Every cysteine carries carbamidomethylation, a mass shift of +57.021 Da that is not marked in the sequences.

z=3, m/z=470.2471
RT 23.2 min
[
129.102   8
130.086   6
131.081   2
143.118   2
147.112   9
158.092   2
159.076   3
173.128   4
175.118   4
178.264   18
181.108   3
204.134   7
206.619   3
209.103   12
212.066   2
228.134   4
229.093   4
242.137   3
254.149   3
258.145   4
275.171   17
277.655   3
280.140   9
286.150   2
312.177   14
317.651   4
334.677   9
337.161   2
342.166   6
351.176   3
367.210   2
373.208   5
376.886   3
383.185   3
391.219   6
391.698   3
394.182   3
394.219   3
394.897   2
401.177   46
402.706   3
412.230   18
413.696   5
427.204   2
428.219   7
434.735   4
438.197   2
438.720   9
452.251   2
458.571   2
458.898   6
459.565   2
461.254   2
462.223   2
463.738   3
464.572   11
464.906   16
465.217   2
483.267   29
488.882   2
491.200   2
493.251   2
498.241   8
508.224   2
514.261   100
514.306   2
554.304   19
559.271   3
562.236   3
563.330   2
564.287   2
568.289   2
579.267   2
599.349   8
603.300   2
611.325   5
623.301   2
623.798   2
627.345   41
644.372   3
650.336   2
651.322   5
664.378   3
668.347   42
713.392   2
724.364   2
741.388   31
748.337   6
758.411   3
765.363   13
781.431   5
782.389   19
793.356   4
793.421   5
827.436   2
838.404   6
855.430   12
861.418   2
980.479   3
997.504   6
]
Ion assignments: {"y1 +K": 147.112, "y2 +G": 204.134, "y3 +A": 275.171, "y4 +H": 412.230, "y4^2": 206.619, "y5 +A": 483.267, "y5^2": 242.137, "y6 +A": 554.304, "y6^2": 277.655, "y7 +N": 668.347, "y7^2": 334.677, "y8 +N": 782.389, "y8^2": 391.698, "b2 +RE": 286.150, "b3 +D": 401.177, "b4 +L": 514.261, "b5 +L": 627.345, "b6 +N": 741.388, "b7 +N": 855.430, "b7^2": 428.219, "b8^2 +A": 463.738, "b9 +A": 997.504, "b11^2 +HA": 603.300, "y1-H2O": 129.102, "y1-NH3": 130.086, "y3-NH3": 258.145, "y4-H2O": 394.219, "y7-NH3": 651.322, "y8-NH3": 765.363, "y8-NH3^2": 383.185, "b6-NH3": 724.364, "b7-NH3": 838.404, "b9-NH3": 980.479, "b10-NH3^2": 559.271, "b12-NH3^2": 623.301, "a5": 599.349, "a6": 713.392, "a7": 827.436, "precursor-NH3^3": 464.572, "int(AH-CO)": 181.108, "int(AH)": 209.103, "int(LN)": 228.134, "int(NN)": 229.093, "int(AAH)": 280.140, "int(AHAG)": 337.161, "int(AAHA)": 351.176, "int(NAAH)": 394.182, "precursor-NH3^3 iso1": 464.906, "b12-NH3^2 iso1": 623.798}
Assignment: REDLLNNAAHAGK
Confidence: 0.99
Calculated mass: 1407.7219 Da | Mass error: -1.7 ppm | Bonds covered: 11 of 12 | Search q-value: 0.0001 | Protein match: 4-aminobutyrate aminotransferase, mitochondrial (ABAT, A0A2I3N2G8) | Location: 401-413 | Stretches of unproven order: R1-E2

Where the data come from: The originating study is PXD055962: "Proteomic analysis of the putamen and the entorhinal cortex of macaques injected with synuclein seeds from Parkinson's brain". Sample conditions: organism: Papio (baboon). Peptides were generated by digestion with trypsin. Instrument: Orbitrap Fusion Lumos; fragmentation: HCD.